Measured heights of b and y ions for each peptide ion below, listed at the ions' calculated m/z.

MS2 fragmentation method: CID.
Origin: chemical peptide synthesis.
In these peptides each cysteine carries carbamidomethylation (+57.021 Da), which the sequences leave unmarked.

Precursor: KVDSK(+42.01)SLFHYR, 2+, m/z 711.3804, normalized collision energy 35
1293.6586: 280 [y10]
1247.6418: 270 [b10]
1194.5902: 550 [y9]
1084.5786: 270 [b9]
1079.5632: 770 [y8]
992.5312: 180 [y7]
947.5197: 220 [b8]
822.4257: 700 [y6]
800.4512: 220 [b7]
735.3937: 270 [y5]
687.3672: 160 [b6]
647.3329: 1000 [y10(2+)]
624.3246: 60 [b10(2+)]
622.3096: 600 [y4]
600.3351: 120 [b5]
597.7988: 530 [y9(2+)]
542.7929: 40 [b9(2+)]
540.2853: 250 [y8(2+)]
496.7693: 40 [y7(2+)]
475.2412: 480 [y3]
474.2635: 60 [b8(2+)]
430.2296: 80 [b4]
411.7165: 120 [y6(2+)]
400.7292: 30 [b7(2+)]
368.2005: 30 [y5(2+)]
344.1872: 10 [b6(2+)]
343.1976: 230 [b3]
338.1823: 270 [y2]
300.6712: 70 [b5(2+)]
228.1707: 30 [b2]

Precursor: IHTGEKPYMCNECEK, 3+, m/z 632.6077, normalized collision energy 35
1230.4587: 30 [y9]
970.3427: 20 [y7]
891.8658: 20 [y14(2+)]
875.3551: 50 [b14(2+)]
839.3022: 50 [y6]
823.3364: 1000 [y13(2+)]
810.8338: 20 [b13(2+)]
772.8126: 360 [y12(2+)]
763.4097: 20 [b7]
744.3018: 40 [y11(2+)]
730.8185: 20 [b12(2+)]
679.7805: 90 [y10(2+)]
679.2715: 50 [y5]
666.3569: 20 [b6]
615.7330: 130 [y9(2+)]
609.2758: 50 [b10(2+)]
567.2067: 30 [y8(2+)]
565.2286: 20 [y4]
538.2620: 20 [b5]
529.2604: 30 [b9(2+)]
485.6750: 10 [y7(2+)]
436.1860: 30 [y3]
352.1979: 20 [b3]
251.1503: 210 [b2]

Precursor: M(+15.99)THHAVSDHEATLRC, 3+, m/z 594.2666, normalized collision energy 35
1187.5474: 30 [y10]
1088.4789: 15 [y9]
895.3727: 284 [b8]
886.4200: 45 [y7]
817.3786: 60 [y14(2+)]
801.8757: 164 [b14(2+)]
766.8548: 358 [y13(2+)]
749.3610: 567 [y6]
698.3253: 911 [y12(2+)]
693.3137: 179 [b6]
629.7959: 209 [y11(2+)]
620.3185: 1000 [y5]
616.7593: 179 [b11(2+)]
581.2407: 627 [b10(2+)]
549.2814: 478 [y4]
544.7431: 313 [y9(2+)]
523.2082: 75 [b4]
516.7194: 627 [b9(2+)]
501.2271: 75 [y8(2+)]
448.2337: 45 [y3]
443.7136: 567 [y7(2+)]
386.1493: 60 [b3]
335.1496: 60 [y2]
275.1443: 15 [y4(2+)]
249.0903: 45 [b2]

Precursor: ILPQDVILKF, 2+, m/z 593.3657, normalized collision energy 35
1020.6452: 30 [b9]
959.5560: 220 [y8]
892.5502: 80 [b8]
779.4662: 20 [b7]
666.3821: 70 [b6]
536.8237: 10 [y9(2+)]
510.8262: 40 [b9(2+)]
480.2816: 1000 [y8(2+)]
407.2653: 10 [y3]
294.1812: 30 [y2]
227.1754: 50 [b2]